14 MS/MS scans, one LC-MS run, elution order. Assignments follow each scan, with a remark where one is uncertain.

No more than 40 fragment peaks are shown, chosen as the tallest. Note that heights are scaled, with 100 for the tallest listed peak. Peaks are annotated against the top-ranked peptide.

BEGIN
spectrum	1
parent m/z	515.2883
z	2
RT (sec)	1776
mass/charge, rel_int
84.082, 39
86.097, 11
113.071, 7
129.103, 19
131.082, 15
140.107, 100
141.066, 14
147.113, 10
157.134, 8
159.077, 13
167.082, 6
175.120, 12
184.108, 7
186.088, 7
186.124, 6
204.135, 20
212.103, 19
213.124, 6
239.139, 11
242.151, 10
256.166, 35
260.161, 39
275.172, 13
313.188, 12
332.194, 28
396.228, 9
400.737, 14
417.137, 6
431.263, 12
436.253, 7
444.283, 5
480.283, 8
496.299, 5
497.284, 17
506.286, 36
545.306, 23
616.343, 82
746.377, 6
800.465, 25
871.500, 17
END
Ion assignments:
| m/z | ion |
|---|---|
| 147.113 | y1 +K |
| 204.135 | y2 +G |
| 275.172 | y3 +A |
| 332.194 | y4 +G |
| 431.263 | y5 +V |
| 545.306 | y6 +N |
| 616.343 | y7 +A |
| 800.465 | y8 +K[Propionyl] |
| 400.737 | y8 2+ |
| 871.500 | y9 +A |
| 436.253 | y9 2+ |
| 159.077 | b2 +GT |
| 129.103 | y1-H2O |
| 186.124 | y2-H2O |
| 141.066 | b2-H2O |
| 212.103 | b3-H2O |
| 396.228 | b4-H2O |
| 131.082 | a2 |
| 506.286 | prec-H2O 2+ |
| 186.088 | AN internal |
| 256.166 | AK[Propionyl] internal |
| 84.082 | K-NH3 immonium |
Candidate sequences:
1) GTAK[Propionyl]ANVGAGK | 90%

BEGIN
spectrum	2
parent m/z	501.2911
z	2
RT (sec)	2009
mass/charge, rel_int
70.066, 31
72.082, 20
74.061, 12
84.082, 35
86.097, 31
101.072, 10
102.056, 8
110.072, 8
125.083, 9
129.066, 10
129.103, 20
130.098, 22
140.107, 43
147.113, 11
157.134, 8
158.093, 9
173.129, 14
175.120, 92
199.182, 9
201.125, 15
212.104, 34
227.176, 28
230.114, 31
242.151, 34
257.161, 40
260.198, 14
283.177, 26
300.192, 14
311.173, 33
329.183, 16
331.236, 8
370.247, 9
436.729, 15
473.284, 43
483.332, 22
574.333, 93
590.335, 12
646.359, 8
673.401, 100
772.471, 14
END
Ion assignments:
| m/z | ion |
|---|---|
| 175.120 | y1 +R |
| 473.284 | y4 +GGK[Propionyl] |
| 574.333 | y5 +T |
| 673.401 | y6 +V |
| 772.471 | y7 +V |
| 129.066 | b2 +GA |
| 230.114 | b3 +T |
| 329.183 | b4 +V |
| 158.093 | y1-NH3 |
| 212.104 | b3-H2O |
| 311.173 | b4-H2O |
| 101.072 | a2 |
| 173.129 | TV-CO internal |
| 201.125 | TV internal |
| 242.151 | GK[Propionyl] internal |
| 300.192 | TVV internal |
| 72.082 | V immonium |
| 74.061 | T immonium |
Candidate sequences:
1) GATVVTGGK[Propionyl]R | 90%

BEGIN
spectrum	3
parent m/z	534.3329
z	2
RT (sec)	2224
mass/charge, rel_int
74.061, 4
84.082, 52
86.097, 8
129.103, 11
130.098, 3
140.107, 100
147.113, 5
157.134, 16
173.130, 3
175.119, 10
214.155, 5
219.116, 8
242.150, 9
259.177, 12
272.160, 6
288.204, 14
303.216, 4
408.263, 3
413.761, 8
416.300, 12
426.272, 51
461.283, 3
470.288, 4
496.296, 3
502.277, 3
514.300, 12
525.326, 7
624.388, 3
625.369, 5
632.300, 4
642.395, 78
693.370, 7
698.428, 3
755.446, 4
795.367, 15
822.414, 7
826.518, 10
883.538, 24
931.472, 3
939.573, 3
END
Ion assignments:
| m/z | ion |
|---|---|
| 147.113 | y1 +K |
| 303.216 | y2 +R |
| 416.300 | y3 +L |
| 642.395 | y5 +PE |
| 826.518 | y6 +K[Propionyl] |
| 413.761 | y6 2+ |
| 883.538 | y7 +G |
| 242.150 | b2 +K[Propionyl]G |
| 426.272 | b3 +K[Propionyl] |
| 461.283 | b7 2+ |
| 129.103 | y1-H2O |
| 624.388 | y5-H2O |
| 625.369 | y5-NH3 |
| 408.263 | b3-H2O |
| 157.134 | a1 |
| 214.155 | a2 |
| 525.326 | prec-H2O 2+ |
| 84.082 | K-NH3 immonium |
| 86.097 | L/I immonium |
Candidate sequences:
1) K[Propionyl]GK[Propionyl]PELRK | 80%
2) [Propionyl]-KGK[Propionyl]PELRK | 10%

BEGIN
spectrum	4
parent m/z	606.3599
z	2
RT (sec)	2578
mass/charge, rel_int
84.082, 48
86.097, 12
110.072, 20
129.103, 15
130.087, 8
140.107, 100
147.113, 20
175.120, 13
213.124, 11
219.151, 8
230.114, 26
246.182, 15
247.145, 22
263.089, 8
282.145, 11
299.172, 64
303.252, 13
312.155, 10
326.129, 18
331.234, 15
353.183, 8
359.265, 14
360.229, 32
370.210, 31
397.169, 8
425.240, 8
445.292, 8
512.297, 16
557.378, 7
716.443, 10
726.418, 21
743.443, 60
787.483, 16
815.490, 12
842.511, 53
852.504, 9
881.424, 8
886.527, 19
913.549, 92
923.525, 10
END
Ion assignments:
| m/z | ion |
|---|---|
| 175.120 | y1 +R |
| 557.378 | y4 +K[Propionyl]VV |
| 743.443 | y6 +GE |
| 842.511 | y7 +V |
| 913.549 | y8 +A |
| 299.172 | b2 +NK[Propionyl] |
| 370.210 | b3 +A |
| 726.418 | y6-NH3 |
| 282.145 | b2-NH3 |
| 353.183 | b3-NH3 |
Candidate sequences:
1) NK[Propionyl]AVGEK[Propionyl]VVR | 90%

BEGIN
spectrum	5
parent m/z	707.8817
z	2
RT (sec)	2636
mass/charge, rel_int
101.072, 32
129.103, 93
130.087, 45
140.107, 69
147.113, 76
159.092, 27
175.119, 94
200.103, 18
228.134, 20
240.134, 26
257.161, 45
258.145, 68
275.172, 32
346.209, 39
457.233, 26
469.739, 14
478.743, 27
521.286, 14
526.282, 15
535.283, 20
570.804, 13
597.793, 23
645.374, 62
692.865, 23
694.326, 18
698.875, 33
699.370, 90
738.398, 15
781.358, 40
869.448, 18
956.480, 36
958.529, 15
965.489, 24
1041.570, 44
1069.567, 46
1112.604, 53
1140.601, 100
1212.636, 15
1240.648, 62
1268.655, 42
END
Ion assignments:
| m/z | ion |
|---|---|
| 147.113 | y1 +K |
| 275.172 | y2 +Q |
| 346.209 | y3 +A |
| 457.233 | b3 +WNR |
| 738.398 | b5 +PK[Propionyl] |
| 869.448 | b6 +M |
| 956.480 | b7 +S |
| 478.743 | b7 2+ |
| 1069.567 | b8 +L |
| 535.283 | b8 2+ |
| 1140.601 | b9 +A |
| 570.804 | b9 2+ |
| 1268.655 | b10 +Q |
| 129.103 | y1-H2O |
| 130.087 | y1-NH3 |
| 257.161 | y2-H2O |
| 258.145 | y2-NH3 |
| 469.739 | b7-H2O 2+ |
| 526.282 | b8-H2O 2+ |
| 1041.570 | a8 |
| 1112.604 | a9 |
| 698.875 | prec-H2O 2+ |
| 699.370 | prec-NH3 2+ |
| 200.103 | AQ internal |
| 101.072 | Q immonium |
| 159.092 | W immonium |
Candidate sequences:
1) WNRPK[Propionyl]MSLAQK | 90%

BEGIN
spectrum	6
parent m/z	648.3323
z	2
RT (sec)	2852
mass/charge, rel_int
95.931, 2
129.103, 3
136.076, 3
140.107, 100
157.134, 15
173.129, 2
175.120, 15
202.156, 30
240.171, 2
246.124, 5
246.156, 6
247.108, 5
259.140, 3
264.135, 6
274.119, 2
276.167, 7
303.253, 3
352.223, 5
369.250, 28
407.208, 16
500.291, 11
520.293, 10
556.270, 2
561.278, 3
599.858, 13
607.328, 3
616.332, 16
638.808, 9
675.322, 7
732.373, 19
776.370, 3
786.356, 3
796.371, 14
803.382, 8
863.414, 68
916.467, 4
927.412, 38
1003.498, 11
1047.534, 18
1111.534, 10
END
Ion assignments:
| m/z | ion |
|---|---|
| 175.120 | y1 +R |
| 276.167 | y2 +T |
| 407.208 | y3 +M |
| 520.293 | y4 +I |
| 796.371 | y6 +M[Oxidation]E |
| 927.412 | y7 +M |
| 1111.534 | y8 +K[Propionyl] |
| 556.270 | y8 2+ |
| 369.250 | b2 +K[Propionyl]K[Propionyl] |
| 500.291 | b3 +M |
| 776.370 | b5 +M[Oxidation]E |
| 561.278 | b8 2+ +IMT |
| 259.140 | y2-NH3 |
| 732.373 | y6-CH4SO |
| 863.414 | y7-CH4SO |
| 1047.534 | y8-CH4SO |
| 352.223 | b2-NH3 |
| 157.134 | a1 |
| 616.332 | prec-CH4SO 2+ |
Candidate sequences:
1) K[Propionyl]K[Propionyl]MM[Oxidation]EIMTR | 80%
2) [Propionyl]-KK[Propionyl]MM[Oxidation]EIMTR | 5%

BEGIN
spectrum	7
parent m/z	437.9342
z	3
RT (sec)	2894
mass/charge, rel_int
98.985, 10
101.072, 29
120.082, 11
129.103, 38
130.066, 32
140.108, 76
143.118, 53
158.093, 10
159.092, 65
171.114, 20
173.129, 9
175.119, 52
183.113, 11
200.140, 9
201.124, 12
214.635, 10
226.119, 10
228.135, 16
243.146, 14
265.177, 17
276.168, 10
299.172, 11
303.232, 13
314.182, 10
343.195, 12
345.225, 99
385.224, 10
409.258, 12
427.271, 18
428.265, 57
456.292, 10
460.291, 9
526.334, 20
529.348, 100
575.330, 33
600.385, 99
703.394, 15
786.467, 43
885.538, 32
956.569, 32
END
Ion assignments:
| m/z | ion |
|---|---|
| 175.119 | y1 +R |
| 345.225 | y3 +GI |
| 529.348 | y4 +K[Propionyl] |
| 265.177 | y4 2+ |
| 600.385 | y5 +A |
| 786.467 | y6 +W |
| 885.538 | y7 +V |
| 956.569 | y8 +A |
| 228.135 | b2 +LN |
| 427.271 | b4 +KA |
| 526.334 | b5 +V |
| 158.093 | y1-NH3 |
| 385.224 | y6-NH3 2+ |
| 409.258 | b4-H2O |
| 200.140 | a2 |
| 143.118 | AV-CO internal |
| 171.114 | AV internal |
| 243.146 | NK internal |
| 314.182 | NKA internal |
| 159.092 | W immonium |
Candidate sequences:
1) LNKAVWAK[Propionyl]GIR | 90%

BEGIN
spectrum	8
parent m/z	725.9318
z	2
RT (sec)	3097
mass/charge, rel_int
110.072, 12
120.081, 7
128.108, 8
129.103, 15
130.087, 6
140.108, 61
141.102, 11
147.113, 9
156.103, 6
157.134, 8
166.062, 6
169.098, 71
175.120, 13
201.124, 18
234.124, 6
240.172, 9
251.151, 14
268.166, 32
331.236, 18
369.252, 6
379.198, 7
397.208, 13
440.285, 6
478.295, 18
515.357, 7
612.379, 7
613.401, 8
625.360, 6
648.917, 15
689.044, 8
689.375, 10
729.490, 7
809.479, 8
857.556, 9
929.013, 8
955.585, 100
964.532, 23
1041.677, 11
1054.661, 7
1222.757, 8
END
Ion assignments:
| m/z | ion |
|---|---|
| 147.113 | y1 +K |
| 331.236 | y2 +K[Propionyl] |
| 515.357 | y3 +K[Propionyl] |
| 729.490 | y5 +TL |
| 955.585 | y7 +PE |
| 478.295 | y7 2+ |
| 1054.661 | y8 +V |
| 1222.757 | y10 +PA |
| 397.208 | b4 |
| 129.103 | y1-H2O |
| 130.087 | y1-NH3 |
| 379.198 | b4-H2O |
| 201.124 | a2 |
| 268.166 | VPA internal |
| 625.360 | PETLK[Propionyl] internal |
| 809.479 | PETLK[Propionyl]K[Propionyl] internal |
Candidate sequences:
1) EVPAVPETLK[Propionyl]K[Propionyl]K | 90%

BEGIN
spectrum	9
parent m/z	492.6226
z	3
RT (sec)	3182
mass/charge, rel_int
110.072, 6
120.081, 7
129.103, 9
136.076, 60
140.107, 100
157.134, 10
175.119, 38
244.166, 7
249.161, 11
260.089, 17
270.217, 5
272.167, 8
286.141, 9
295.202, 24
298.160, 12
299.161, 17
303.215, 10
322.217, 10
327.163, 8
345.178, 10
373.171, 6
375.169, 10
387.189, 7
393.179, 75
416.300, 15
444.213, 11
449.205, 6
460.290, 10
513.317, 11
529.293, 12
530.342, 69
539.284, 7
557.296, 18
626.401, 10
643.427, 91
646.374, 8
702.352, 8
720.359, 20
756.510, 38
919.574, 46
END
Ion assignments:
| m/z | ion |
|---|---|
| 175.119 | y1 +R |
| 303.215 | y2 +K |
| 416.300 | y3 +L |
| 530.342 | y4 +N |
| 643.427 | y5 +I |
| 322.217 | y5 2+ |
| 756.510 | y6 +I |
| 919.574 | y7 +Y |
| 460.290 | y7 2+ |
| 646.374 | y11 2+ |
| 387.189 | b3 +[Propionyl]-KSD |
| 444.213 | b4 +G |
| 557.296 | b5 +I |
| 720.359 | b6 +Y |
| 513.317 | y4-NH3 |
| 626.401 | y5-NH3 |
| 539.284 | b5-H2O |
| 702.352 | b6-H2O |
| 157.134 | a1 |
| 244.166 | a2 |
| 260.089 | SDG internal |
| 286.141 | DGI internal |
| 373.171 | SDGI internal |
| 449.205 | DGIY internal |
| 136.076 | Y immonium |
Candidate sequences:
1) [Propionyl]-KSDGIYIINLKR | 85%
2) K[Propionyl]SDGIYIINLKR | 5%

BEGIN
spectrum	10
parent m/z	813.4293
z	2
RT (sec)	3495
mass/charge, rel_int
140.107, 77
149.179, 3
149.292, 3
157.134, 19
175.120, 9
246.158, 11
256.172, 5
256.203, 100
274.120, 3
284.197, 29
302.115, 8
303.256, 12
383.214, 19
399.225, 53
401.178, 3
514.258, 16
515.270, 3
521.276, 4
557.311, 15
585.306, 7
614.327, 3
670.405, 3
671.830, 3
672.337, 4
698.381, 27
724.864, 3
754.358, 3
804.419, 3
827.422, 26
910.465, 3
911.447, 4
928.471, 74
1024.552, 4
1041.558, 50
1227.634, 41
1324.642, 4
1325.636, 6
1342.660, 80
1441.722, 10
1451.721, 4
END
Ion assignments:
| m/z | ion |
|---|---|
| 175.120 | y1 +R |
| 246.158 | y2 +A |
| 383.214 | y3 +H |
| 514.258 | y4 +M |
| 827.422 | y6 +EK[Propionyl] |
| 1041.558 | y8 +LT |
| 521.276 | y8 2+ |
| 1227.634 | y9 +W |
| 614.327 | y9 2+ |
| 1342.660 | y10 +D |
| 671.830 | y10 2+ |
| 1441.722 | y11 +V |
| 284.197 | b2 +K[Propionyl]V |
| 399.225 | b3 +D |
| 585.306 | b4 +W |
| 698.381 | b5 +L |
| 928.471 | b7 +TE |
| 1451.721 | b11 |
| 1324.642 | y10-H2O |
| 1325.636 | y10-NH3 |
| 910.465 | b7-H2O |
| 911.447 | b7-NH3 |
| 157.134 | a1 |
| 256.203 | a2 |
| 557.311 | a4 |
| 804.419 | prec-H2O 2+ |
| 274.120 | DW-CO internal |
| 302.115 | DW internal |
| 672.337 | y10 2+ iso1 |
Candidate sequences:
1) K[Propionyl]VDWLTEK[Propionyl]MHAR | 85%
2) anything else | 15%

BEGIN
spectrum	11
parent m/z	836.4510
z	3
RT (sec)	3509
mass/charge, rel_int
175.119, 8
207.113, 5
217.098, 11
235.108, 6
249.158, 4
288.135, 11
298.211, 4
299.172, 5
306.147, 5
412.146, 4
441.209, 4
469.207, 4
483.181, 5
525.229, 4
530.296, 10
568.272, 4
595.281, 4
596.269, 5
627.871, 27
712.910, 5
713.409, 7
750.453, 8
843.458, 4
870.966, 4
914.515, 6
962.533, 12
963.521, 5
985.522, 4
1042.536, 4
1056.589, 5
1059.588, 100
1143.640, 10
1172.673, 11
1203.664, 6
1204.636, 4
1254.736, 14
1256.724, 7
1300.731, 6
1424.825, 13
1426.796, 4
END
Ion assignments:
| m/z | ion |
|---|---|
| 1143.640 | y10 |
| 1256.724 | y11 +L |
| 1424.825 | y13 +PA |
| 712.910 | y13 2+ |
| 962.533 | y17 2+ |
| 235.108 | b2 +FS |
| 306.147 | b3 +A |
| 469.207 | b4 +Y |
| 217.098 | b2-H2O |
| 288.135 | b3-H2O |
| 207.113 | a2 |
| 299.172 | ALN internal |
| 713.409 | y13 2+ iso1 |
Candidate sequences:
1) FSAYIK[Propionyl]NSNPALNDNLEKGLLK at M+2 | 40%
2) anything else | 60%

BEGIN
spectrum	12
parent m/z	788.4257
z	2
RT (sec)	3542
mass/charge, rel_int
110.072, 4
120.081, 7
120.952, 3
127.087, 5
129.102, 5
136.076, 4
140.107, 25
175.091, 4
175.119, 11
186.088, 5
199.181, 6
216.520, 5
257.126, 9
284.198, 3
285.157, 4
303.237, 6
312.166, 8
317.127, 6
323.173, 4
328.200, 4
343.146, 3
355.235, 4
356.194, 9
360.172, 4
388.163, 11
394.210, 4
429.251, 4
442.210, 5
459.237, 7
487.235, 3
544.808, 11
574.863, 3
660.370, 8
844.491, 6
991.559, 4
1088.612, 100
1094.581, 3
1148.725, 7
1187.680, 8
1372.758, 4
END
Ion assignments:
| m/z | ion |
|---|---|
| 175.119 | y1 +R |
| 660.370 | y6 |
| 844.491 | y7 +K[Propionyl] |
| 991.559 | y8 +F |
| 1088.612 | y9 +P |
| 544.808 | y9 2+ |
| 1187.680 | y10 +V |
| 1372.758 | y13 +GGA |
| 317.127 | b4 |
| 388.163 | b5 +A |
| 487.235 | b6 +V |
| 175.091 | a2 |
| 360.172 | a5 |
| 459.237 | a6 |
| 186.088 | GGA internal |
| 285.157 | GGAV internal |
| 429.251 | PFK[Propionyl] internal |
| 120.081 | F immonium |
Candidate sequences:
1) AMGGAVPFK[Propionyl]AALTER at M+1 | 90%

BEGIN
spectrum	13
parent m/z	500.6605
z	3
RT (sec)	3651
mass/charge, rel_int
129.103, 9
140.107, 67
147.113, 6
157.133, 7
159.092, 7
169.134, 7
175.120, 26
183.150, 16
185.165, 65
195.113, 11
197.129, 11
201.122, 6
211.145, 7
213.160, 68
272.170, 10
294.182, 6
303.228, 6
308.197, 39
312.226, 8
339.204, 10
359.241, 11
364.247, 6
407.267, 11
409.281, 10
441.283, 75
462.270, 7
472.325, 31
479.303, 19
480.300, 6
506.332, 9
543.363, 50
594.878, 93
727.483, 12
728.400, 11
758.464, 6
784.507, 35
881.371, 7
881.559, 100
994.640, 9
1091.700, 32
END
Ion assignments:
| m/z | ion |
|---|---|
| 175.120 | y1 +R |
| 359.241 | y2 +K[Propionyl] |
| 472.325 | y3 +L |
| 543.363 | y4 +A |
| 727.483 | y5 +K[Propionyl] |
| 364.247 | y5 2+ |
| 784.507 | y6 +G |
| 881.559 | y7 +P |
| 441.283 | y7 2+ |
| 994.640 | y8 +L |
| 1091.700 | y9 +P |
| 594.878 | y10 2+ +P |
| 213.160 | b2 +IV |
| 312.226 | b3 +V |
| 409.281 | b4 +P |
| 506.332 | b5 +P |
| 185.165 | a2 |
| 169.134 | VP-CO internal |
| 183.150 | PL-CO internal |
| 195.113 | PP internal |
| 197.129 | VP internal |
| 211.145 | PL internal |
| 294.182 | VPP internal |
| 308.197 | PPL internal |
| 339.204 | PGK[Propionyl] internal |
| 407.267 | VPPL internal |
| 462.270 | PPLPG internal |
Candidate sequences:
1) IVVPPLPGK[Propionyl]ALK[Propionyl]R | 90%

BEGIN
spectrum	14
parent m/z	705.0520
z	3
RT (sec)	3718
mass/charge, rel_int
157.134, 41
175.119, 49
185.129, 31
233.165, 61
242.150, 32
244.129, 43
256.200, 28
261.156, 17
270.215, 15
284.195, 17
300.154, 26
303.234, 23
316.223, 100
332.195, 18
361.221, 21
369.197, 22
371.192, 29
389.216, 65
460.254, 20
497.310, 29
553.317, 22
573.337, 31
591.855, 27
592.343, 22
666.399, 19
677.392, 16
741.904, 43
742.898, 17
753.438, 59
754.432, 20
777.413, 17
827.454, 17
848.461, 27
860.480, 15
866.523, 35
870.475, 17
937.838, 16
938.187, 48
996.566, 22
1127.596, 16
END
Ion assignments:
| m/z | ion |
|---|---|
| 175.119 | y1 +R |
| 369.197 | y3 +GH |
| 553.317 | y4 +K[Propionyl] |
| 666.399 | y5 +L |
| 753.438 | y6 +S |
| 866.523 | y7 +L |
| 1127.596 | y9 +NM[Oxidation] |
| 741.904 | y12 2+ +LEL |
| 777.413 | y13 2+ +A |
| 261.156 | b2 +FL |
| 860.480 | y14-H2O 2+ |
| 233.165 | a2 |
| 371.192 | DK[Propionyl]A internal |
Candidate sequences:
1) FLDK[Propionyl]ALELNM[Oxidation]LSLK[Propionyl]GHR | 90%

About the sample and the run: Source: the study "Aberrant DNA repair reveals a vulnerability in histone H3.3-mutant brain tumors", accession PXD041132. The material is from Homo sapiens. Sample details: strain: U2OS; material: cells (histone gel bands from total extract). The protease here was trypsin. The fragmentation method was HCD, and the measurements were made on Q Exactive HF.